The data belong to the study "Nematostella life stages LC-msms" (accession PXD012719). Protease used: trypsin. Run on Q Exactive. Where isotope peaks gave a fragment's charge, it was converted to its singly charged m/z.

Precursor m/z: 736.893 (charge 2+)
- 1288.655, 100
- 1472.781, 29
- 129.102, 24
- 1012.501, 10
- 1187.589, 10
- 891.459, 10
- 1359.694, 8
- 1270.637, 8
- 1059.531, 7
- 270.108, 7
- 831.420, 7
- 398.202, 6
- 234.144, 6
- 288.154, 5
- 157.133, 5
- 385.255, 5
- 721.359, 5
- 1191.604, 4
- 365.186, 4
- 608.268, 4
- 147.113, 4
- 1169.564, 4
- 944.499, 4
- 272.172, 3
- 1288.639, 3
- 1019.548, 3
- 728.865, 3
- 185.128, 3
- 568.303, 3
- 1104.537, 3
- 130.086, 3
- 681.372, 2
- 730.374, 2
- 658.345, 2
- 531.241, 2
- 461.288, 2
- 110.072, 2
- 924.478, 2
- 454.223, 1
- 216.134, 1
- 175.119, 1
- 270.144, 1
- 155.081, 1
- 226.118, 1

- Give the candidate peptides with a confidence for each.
  * LAPGDKGIINEMSK (99%)

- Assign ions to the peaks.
  129.102 -> y1-H2O, 130.086 -> y1-NH3, 147.113 -> y1, 155.081 -> internal-PG, 157.133 -> a2, 185.128 -> b2, 216.134 -> y2-H2O, 226.118 -> internal-APG, 234.144 -> y2, 270.108 -> internal-PGD, 365.186 -> y3, 398.202 -> internal-PGDK, 454.223 -> b5, 608.268 -> y5, 721.359 -> y6, 891.459 -> y8, 1019.548 -> y9, 1191.604 -> y11, 1270.637 -> y12-H2O, 1288.655 -> y12, 1359.694 -> y13, 1472.781 -> precursor